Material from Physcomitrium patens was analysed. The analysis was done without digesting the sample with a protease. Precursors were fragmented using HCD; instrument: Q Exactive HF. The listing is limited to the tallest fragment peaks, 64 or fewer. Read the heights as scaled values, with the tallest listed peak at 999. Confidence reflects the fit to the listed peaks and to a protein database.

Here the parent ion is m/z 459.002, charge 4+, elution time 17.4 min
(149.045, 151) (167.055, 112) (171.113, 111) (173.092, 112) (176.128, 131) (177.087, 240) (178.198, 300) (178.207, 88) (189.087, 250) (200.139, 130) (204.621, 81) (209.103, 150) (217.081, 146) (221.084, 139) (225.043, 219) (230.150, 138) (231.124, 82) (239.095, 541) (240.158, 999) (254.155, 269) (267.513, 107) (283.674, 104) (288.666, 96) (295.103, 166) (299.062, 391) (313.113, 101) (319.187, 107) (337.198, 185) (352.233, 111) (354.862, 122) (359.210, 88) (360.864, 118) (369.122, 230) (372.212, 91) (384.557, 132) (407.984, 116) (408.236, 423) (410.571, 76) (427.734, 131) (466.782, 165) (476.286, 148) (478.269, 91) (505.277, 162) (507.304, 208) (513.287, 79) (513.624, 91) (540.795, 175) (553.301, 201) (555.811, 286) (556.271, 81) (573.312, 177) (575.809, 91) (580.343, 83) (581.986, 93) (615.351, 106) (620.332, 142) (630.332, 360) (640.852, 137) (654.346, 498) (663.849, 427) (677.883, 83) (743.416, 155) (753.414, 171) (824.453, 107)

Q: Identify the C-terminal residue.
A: Alanine, A.

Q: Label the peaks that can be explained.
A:
177.09,y2
200.14,b2
204.62,b4++
254.16,b5++
288.67,b6-H2O++
319.19,b3-H2O
337.20,b3
360.86,b11+++
408.24,b4
476.29,internal VTKF
478.27,internal TKFT
505.28,b10++
507.30,b5
540.80,b11++
553.30,y5
555.81,y11++
581.99,b17+++
620.33,y12++
640.85,b13++
654.35,y6
663.85,y13++
753.41,y7
824.45,y8

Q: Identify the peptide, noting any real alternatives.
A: AKHAVSEGTKAVTKFTSA
Confidence: 99%
Close rivals: none found